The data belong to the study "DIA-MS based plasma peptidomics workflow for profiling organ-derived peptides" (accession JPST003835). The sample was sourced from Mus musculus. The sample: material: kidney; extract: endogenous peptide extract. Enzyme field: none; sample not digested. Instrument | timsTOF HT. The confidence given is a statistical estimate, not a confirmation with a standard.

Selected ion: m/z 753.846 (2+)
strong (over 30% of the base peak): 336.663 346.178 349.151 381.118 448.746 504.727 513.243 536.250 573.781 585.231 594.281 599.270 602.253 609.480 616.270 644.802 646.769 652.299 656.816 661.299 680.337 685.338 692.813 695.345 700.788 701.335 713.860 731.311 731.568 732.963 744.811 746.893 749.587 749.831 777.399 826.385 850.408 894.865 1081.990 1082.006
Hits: {"SGATGNNAGPKSMEVS": "low, 60%"}
Identified fragments: 680.337 is y6, 602.253 is b7, 701.335 is b15 2+, 585.231 is b7-NH3, 513.243 is b12-NH3 2+, 692.813 is b15-NH3 2+